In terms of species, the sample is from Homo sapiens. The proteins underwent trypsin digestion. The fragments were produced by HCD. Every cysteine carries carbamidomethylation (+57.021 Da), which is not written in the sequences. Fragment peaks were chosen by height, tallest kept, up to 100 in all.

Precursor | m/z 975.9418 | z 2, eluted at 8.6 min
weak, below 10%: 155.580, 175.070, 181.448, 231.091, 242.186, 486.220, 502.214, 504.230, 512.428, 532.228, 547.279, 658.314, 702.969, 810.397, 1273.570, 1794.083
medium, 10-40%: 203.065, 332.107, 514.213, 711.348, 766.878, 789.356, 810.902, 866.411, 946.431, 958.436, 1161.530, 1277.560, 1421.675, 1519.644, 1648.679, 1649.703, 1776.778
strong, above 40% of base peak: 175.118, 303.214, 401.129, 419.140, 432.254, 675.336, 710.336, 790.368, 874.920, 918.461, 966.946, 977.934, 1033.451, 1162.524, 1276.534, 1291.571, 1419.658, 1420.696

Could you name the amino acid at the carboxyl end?
R, that is, arginine.

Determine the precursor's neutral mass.
1949.869 Da, obtained as 2 × (m/z − 1.00728).

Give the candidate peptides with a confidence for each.
SDESIKEEDKDQDEKR
Confidence: 90%
Lower-ranked matches: -

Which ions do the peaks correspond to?
966.95	parent-H2O²⁺
432.25	y3
918.46	y7
874.92	y14²⁺
1291.57	y10
1033.45	b9
175.12	y1
303.21	y2
675.34	y5
1419.66	y11
401.13	b4-H2O
790.37	y6
1162.52	y9
710.34	y11²⁺
419.14	b4
1276.53	b11
514.21	b5-H2O
1519.64	b13
866.41	y14-NH3²⁺
789.36	b7
766.88	y12²⁺
332.11	b3
203.07	b2
1776.78	b15
1648.68	b14
1161.53	b10
504.23	a5
1273.57	y10-H2O
810.40	y13²⁺
502.21	int. KEED
658.31	y5-NH3
532.23	b5
547.28	y4
175.07	a2
242.19	int. IK